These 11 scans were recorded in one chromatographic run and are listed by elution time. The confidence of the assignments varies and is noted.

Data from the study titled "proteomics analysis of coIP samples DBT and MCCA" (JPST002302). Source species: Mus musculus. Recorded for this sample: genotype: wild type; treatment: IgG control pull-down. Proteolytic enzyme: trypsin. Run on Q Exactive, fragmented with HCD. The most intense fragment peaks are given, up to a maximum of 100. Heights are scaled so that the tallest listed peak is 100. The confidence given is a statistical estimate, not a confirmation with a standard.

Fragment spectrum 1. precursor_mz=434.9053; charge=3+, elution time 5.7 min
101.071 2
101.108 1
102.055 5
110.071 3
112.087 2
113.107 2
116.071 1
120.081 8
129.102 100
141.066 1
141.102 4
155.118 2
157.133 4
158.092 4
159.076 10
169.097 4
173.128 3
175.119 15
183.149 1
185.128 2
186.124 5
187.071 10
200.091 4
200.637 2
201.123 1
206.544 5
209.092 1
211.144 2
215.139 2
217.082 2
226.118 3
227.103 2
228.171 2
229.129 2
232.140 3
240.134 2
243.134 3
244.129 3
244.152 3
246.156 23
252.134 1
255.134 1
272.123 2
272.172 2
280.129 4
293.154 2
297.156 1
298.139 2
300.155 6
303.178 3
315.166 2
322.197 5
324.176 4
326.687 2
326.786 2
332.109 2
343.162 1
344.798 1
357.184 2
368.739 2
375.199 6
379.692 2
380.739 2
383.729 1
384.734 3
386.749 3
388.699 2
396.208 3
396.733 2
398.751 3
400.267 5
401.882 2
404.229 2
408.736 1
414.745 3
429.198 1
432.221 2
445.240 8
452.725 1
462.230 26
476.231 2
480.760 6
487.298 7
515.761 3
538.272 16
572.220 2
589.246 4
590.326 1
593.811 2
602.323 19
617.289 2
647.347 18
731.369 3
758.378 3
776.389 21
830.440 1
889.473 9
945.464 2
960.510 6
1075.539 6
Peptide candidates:
#1 VKDALEK[Carbamidomethyl]SEAR (confidence 0.90)
Matched peaks: 101.108 = Imm-K; 102.055 = Imm-E; 112.087 = Imm-R-17; 157.133 = internal AL-28; 158.092 = y1-17; 159.076 = internal DA-28; 175.119 = y1; 185.128 = internal AL; 187.071 = internal DA; 211.144 = b2-17; 215.139 = internal LE-28; 217.082 = internal SE; 228.171 = b2; 229.129 = y2-17; 243.134 = internal LE; 244.129 = internal KD; 246.156 = y2; 297.156 = internal EK[Carbamidomethyl]-18; 300.155 = internal DAL; 315.166 = internal EK[Carbamidomethyl]; 324.176 = y5(2+); 375.199 = y3; 379.692 = y6-18(2+); 388.699 = y6(2+); 401.882 = y10(3+); 429.198 = internal DALE; 445.240 = y7(2+); 462.230 = y4; 480.760 = y8(2+); 538.272 = y9(2+); 593.811 = y10-17(2+); 602.323 = y10(2+); 647.347 = y5; 758.378 = y6-18; 776.389 = y6; 889.473 = y7; 960.510 = y8; 1075.539 = y9

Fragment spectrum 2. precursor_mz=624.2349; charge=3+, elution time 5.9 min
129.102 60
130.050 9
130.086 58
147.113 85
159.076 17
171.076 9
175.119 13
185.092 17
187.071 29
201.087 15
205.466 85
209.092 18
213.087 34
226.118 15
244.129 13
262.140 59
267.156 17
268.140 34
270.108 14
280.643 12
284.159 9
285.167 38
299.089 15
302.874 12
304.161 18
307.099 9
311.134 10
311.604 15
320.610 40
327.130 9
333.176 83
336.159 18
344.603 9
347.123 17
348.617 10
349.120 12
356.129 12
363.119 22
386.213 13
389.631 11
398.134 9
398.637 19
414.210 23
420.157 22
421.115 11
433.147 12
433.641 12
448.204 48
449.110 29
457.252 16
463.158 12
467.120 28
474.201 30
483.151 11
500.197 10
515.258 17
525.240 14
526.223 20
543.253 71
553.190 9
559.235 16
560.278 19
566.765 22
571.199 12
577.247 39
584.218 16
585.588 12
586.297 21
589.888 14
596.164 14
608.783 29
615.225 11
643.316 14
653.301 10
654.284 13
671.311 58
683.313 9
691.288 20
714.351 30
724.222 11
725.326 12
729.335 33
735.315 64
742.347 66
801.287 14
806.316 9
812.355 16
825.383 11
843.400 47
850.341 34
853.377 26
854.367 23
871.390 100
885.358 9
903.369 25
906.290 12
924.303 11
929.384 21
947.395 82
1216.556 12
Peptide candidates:
#1 QREEQAEPDGTEDADK + an iron(III) ion in place of three protons (+52.911 Da) (site open) (confidence 0.90)
Matched peaks: 129.102 = y1-18; 130.086 = y1-17; 147.113 = y1; 244.129 = y2-18; 262.140 = y2; 267.156 = b2-18; 268.140 = b2-17; 270.108 = internal PDG; 285.167 = b2; 333.176 = y3; 398.134 = b6(2+); 448.204 = y4; 449.110 = b3-18; 467.120 = b3; 474.201 = y9(2+); 500.197 = internal PDGTE; 559.235 = y5-18; 577.247 = y5; 596.164 = b4; 615.225 = internal PDGTED; 724.222 = b5; 735.315 = y7; 850.341 = y8; 906.290 = b7-18; 924.303 = b7; 929.384 = y9-18; 947.395 = y9

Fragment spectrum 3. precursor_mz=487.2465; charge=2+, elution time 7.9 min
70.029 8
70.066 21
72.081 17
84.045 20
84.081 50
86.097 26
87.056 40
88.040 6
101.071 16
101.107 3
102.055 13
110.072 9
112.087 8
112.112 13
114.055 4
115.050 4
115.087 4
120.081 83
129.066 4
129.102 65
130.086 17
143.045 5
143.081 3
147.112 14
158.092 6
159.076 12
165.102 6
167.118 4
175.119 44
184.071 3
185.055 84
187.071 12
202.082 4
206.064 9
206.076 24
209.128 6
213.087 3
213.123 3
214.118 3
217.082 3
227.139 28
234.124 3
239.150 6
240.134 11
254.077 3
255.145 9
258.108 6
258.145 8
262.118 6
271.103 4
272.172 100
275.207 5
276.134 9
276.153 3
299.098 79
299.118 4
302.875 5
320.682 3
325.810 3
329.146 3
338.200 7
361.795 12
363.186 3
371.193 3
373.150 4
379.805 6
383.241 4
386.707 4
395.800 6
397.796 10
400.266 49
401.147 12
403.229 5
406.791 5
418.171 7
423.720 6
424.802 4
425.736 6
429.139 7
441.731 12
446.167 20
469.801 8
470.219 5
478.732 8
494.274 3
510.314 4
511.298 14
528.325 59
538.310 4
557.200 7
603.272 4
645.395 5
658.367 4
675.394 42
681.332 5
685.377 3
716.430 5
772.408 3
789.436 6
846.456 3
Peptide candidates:
#1 SN[Ammonia-loss]NFQKPR (confidence 0.60)
#2 SNN[Ammonia-loss]FQKPR (confidence 0.10)
#3 something unlisted (confidence 0.30)
Matched peaks for the leading candidate: 70.066 = Imm-P; 84.045 = Imm-Q-17; 84.081 = Imm-K-17; 87.056 = Imm-N; 101.071 = Imm-Q; 101.107 = Imm-K; 112.087 = Imm-R-17; 120.081 = Imm-F; 158.092 = y1-17; 175.119 = y1; 185.055 = b2; 234.124 = internal NF-28; 255.145 = y2-17; 262.118 = internal NF; 271.103 = a3; 272.172 = y2; 276.134 = internal FQ; 299.098 = b3; 338.200 = y5(2+); 383.241 = y3-17; 386.707 = y6-17(2+); 400.266 = y3; 418.171 = a4; 429.139 = b4-17; 446.167 = b4; 478.732 = precursor-17(2+); 510.314 = y4-18; 511.298 = y4-17; 528.325 = y4; 557.200 = b5-17; 658.367 = y5-17; 675.394 = y5; 772.408 = y6-17; 789.436 = y6

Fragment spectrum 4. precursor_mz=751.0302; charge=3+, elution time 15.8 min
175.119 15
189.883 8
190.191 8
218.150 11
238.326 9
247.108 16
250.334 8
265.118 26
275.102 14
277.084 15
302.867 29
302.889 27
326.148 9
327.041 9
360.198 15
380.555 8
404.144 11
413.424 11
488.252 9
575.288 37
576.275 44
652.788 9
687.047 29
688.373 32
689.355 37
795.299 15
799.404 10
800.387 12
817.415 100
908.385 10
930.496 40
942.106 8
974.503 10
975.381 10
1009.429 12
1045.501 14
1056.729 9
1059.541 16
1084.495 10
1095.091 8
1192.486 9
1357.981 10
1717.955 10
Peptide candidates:
#1 KKMEGDLNEM[Oxidation]EIQ[Deamidated]LSQANR (confidence 0.65)
#2 KKMEGDLNEM[Oxidation]EIQLSQ[Deamidated]ANR (confidence 0.25)
Matched peaks for the leading candidate: 175.119 = y1; 277.084 = internal EM[Oxidation]; 360.198 = y3; 488.252 = y4; 575.288 = y5; 688.373 = y6; 799.404 = y7-18; 800.387 = y7-17; 817.415 = y7; 930.496 = y8; 1045.501 = b9; 1059.541 = y9

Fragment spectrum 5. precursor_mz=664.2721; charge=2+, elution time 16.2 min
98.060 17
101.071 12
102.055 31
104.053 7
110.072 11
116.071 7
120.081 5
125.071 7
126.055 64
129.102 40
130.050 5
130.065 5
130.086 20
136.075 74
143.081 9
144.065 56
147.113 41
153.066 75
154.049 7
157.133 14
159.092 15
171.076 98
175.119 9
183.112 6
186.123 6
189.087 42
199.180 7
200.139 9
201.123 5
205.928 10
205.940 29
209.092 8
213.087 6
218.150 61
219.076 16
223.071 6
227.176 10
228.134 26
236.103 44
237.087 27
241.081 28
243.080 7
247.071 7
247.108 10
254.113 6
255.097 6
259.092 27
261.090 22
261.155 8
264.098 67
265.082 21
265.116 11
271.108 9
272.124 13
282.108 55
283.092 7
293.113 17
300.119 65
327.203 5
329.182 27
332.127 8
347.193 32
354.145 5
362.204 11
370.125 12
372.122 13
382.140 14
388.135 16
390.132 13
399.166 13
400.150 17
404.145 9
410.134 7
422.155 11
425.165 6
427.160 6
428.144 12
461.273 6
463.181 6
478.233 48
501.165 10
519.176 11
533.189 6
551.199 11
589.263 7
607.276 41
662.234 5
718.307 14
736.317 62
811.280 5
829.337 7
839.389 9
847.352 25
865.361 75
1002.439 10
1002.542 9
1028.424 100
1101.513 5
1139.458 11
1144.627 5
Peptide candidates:
#1 [Acetyl]-EQYEEEMEAK (confidence 0.90)
Matched peaks: 101.071 = Imm-Q; 102.055 = Imm-E; 104.053 = Imm-M; 129.102 = y1-18; 130.086 = y1-17; 136.075 = Imm-Y; 144.065 = a1; 147.113 = y1; 200.139 = y2-18; 201.123 = y2-17; 218.150 = y2; 241.081 = internal EE-18; 243.080 = internal EM-18; 259.092 = internal EE; 261.090 = internal EM; 265.116 = internal YE-28; 272.124 = a2; 282.108 = b2-18; 283.092 = b2-17; 293.113 = internal YE; 300.119 = b2; 329.182 = y3-18; 332.127 = internal MEA; 347.193 = y3; 370.125 = internal EEE-18; 372.122 = internal EEM-18; 388.135 = internal EEE; 390.132 = internal EEM; 404.145 = internal YEE-18; 422.155 = internal YEE; 463.181 = b3; 478.233 = y4; 519.176 = internal EEEM; 551.199 = internal YEEE; 589.263 = y5-18; 607.276 = y5; 718.307 = y6-18; 736.317 = y6; 847.352 = y7-18; 865.361 = y7; 1028.424 = y8; 1139.458 = y9-17

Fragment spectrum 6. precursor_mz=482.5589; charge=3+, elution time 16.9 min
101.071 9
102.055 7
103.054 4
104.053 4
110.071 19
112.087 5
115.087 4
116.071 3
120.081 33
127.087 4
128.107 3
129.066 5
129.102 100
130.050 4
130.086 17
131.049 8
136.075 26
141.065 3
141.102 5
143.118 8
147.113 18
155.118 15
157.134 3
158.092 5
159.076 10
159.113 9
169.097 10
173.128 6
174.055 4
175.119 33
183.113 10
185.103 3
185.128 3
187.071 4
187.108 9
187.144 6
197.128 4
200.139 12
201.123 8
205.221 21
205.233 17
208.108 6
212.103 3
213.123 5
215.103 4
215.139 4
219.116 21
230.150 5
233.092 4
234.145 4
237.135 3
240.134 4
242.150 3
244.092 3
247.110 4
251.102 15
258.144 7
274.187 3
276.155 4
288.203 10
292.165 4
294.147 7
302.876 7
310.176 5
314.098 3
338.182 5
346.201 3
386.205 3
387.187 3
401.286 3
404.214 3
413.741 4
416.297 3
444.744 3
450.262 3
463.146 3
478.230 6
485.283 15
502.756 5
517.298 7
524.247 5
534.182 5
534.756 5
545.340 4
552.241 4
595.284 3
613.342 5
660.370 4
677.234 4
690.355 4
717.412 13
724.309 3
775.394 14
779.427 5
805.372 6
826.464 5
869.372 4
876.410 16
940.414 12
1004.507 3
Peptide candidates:
#1 VDYKADEW[Dioxidation]LM[Oxidation]K (confidence 0.35)
#2 something unlisted (confidence 0.65)
Matched peaks: 102.055 = Imm-E; 104.053 = Imm-M; 129.102 = y1-18; 130.086 = y1-17; 136.075 = Imm-Y; 147.113 = y1; 187.108 = a2; 215.103 = b2; 230.150 = y2-64; 294.147 = y2; 502.756 = y8-64(2+); 534.756 = y8(2+); 805.372 = y6-64; 869.372 = y6; 876.410 = y7-64; 940.414 = y7; 1004.507 = y8-64

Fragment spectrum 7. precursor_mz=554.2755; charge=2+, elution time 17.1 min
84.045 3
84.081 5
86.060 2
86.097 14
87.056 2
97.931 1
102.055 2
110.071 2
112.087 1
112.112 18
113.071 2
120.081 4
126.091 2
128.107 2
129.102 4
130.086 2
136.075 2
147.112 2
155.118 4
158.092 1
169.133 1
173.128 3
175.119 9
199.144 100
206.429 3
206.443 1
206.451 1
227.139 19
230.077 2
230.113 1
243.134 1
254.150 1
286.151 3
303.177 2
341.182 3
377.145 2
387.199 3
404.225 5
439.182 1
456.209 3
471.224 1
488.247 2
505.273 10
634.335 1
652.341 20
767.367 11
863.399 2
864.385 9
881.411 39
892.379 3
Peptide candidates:
#1 [Delta:H(2)C(2)]-SLNDFTTQR (confidence 0.70)
#2 something unlisted (confidence 0.30)
Matched peaks: 84.045 = Imm-Q-17; 86.060 = a1; 86.097 = Imm-L/I; 87.056 = Imm-N; 112.087 = Imm-R-17; 120.081 = Imm-F; 158.092 = y1-17; 175.119 = y1; 199.144 = a2; 227.139 = b2; 230.077 = internal ND; 230.113 = internal TQ; 286.151 = y2-17; 303.177 = y2; 341.182 = b3; 377.145 = internal NDF; 387.199 = y3-17; 404.225 = y3; 439.182 = b4-17; 456.209 = b4; 488.247 = y4-17; 505.273 = y4; 634.335 = y5-18; 652.341 = y5; 767.367 = y6; 863.399 = y7-18; 864.385 = y7-17; 881.411 = y7

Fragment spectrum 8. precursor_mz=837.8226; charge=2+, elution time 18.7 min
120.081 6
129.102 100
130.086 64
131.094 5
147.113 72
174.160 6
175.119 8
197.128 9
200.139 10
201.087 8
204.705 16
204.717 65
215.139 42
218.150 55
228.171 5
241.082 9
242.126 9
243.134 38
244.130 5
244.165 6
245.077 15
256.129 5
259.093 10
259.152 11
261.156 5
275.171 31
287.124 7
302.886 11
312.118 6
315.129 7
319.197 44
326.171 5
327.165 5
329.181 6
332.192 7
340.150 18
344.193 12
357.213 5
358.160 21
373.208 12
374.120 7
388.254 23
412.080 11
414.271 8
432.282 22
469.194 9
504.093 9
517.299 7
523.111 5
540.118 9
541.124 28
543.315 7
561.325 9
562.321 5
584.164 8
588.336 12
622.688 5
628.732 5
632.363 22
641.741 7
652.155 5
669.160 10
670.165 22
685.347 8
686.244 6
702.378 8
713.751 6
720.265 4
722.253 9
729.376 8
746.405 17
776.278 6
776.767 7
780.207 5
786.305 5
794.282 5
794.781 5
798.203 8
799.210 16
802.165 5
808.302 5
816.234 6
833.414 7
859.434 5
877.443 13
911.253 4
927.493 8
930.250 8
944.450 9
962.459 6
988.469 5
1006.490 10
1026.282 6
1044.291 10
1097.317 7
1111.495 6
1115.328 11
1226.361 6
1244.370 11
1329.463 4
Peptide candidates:
#1 LEDEEEMNAELTAK plus an iron(III) ion in place of three protons (+52.911 Da), site not determined (confidence 0.90)
Matched peaks: 129.102 = y1-18; 130.086 = y1-17; 147.113 = y1; 200.139 = y2-18; 215.139 = a2; 218.150 = y2; 243.134 = b2; 315.129 = internal NAE; 319.197 = y3; 340.150 = b3-18; 358.160 = b3; 414.271 = y4-18; 432.282 = y4; 540.118 = b4; 543.315 = y5-18; 561.325 = y5; 632.363 = y6; 669.160 = b5; 729.376 = y7-17; 746.405 = y7; 798.203 = b6; 859.434 = y8-18; 877.443 = y8; 988.469 = y9-18; 1006.490 = y9

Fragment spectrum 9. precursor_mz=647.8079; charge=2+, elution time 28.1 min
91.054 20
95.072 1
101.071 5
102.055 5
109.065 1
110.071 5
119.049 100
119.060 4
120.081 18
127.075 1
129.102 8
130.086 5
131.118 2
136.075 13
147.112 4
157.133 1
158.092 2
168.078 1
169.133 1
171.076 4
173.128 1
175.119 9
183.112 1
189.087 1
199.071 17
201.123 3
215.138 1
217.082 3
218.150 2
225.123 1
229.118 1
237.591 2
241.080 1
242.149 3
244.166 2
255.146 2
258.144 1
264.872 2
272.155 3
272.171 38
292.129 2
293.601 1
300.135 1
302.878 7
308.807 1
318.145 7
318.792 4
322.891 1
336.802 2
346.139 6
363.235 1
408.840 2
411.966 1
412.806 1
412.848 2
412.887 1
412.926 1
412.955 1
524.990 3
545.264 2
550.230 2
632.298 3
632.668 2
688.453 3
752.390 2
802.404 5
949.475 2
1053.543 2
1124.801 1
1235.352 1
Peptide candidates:
#1 [Delta:H(2)C(2)]-DGFFGLSASDPR (confidence 0.85)
#2 something unlisted (confidence 0.15)
Matched peaks: 120.081 = Imm-F; 158.092 = y1-17; 171.076 = a2; 175.119 = y1; 199.071 = b2; 255.146 = y2-17; 258.144 = internal GLS; 272.171 = y2; 318.145 = a3; 346.139 = b3; 545.264 = y5; 550.230 = b5; 632.298 = y6; 802.404 = y8; 949.475 = y9

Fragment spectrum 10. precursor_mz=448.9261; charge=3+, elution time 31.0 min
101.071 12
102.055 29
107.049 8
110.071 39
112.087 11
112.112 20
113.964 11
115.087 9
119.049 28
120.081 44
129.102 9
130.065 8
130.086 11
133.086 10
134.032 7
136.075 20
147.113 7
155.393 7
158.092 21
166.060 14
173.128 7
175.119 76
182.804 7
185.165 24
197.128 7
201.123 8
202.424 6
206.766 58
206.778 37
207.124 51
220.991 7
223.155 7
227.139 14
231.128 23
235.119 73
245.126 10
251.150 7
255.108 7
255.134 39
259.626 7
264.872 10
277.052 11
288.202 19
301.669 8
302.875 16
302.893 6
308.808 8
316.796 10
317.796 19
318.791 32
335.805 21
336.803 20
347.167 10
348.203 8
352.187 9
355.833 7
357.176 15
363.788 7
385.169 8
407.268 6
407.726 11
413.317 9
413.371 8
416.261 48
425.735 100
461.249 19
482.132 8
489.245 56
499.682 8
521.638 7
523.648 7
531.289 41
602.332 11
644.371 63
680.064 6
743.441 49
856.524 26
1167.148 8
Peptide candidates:
#1 [Delta:H(2)C(2)]-LDPHLVLDQLR (confidence 0.90)
Matched peaks: 101.071 = Imm-Q; 110.071 = Imm-H; 112.087 = Imm-R-17; 112.112 = a1; 158.092 = y1-17; 175.119 = y1; 227.139 = a2; 245.126 = b4(2+); 255.134 = b2; 288.202 = y2; 301.669 = b5(2+); 348.203 = internal PHL; 352.187 = b3; 357.176 = internal LDQ; 416.261 = y3; 461.249 = a4; 489.245 = b4; 531.289 = y4; 602.332 = b5; 644.371 = y5; 743.441 = y6; 856.524 = y7

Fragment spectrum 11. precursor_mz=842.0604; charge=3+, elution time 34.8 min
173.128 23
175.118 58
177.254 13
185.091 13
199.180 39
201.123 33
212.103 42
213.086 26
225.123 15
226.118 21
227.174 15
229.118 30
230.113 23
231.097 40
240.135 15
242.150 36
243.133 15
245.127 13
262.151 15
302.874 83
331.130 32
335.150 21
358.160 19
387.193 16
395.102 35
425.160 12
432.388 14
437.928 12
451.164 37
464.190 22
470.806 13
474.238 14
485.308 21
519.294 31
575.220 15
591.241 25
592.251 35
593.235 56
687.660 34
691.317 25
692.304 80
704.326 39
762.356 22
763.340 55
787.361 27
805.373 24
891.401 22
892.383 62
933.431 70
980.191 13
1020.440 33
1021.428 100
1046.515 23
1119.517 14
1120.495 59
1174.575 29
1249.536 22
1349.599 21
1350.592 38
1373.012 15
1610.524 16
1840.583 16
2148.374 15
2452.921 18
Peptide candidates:
#1 KMESDLTQLQTEVEEAVQ[Deamidated]EC[Carbamidomethyl]R (confidence 0.95)
Matched peaks: 175.118 = y1; 201.123 = internal DL-28; 212.103 = internal TQ-18; 213.086 = internal TE-18; 229.118 = internal DL; 230.113 = internal TQ; 231.097 = internal TE; 242.150 = internal QL; 335.150 = y2; 358.160 = internal EVE; 464.190 = y3; 575.220 = y4-18; 591.241 = b5; 593.235 = y4; 692.304 = y5; 704.326 = b6; 763.340 = y6; 787.361 = b7-18; 805.373 = b7; 892.383 = y7; 933.431 = b8; 1021.428 = y8; 1046.515 = b9; 1120.495 = y9; 1174.575 = b10; 1249.536 = y10; 1350.592 = y11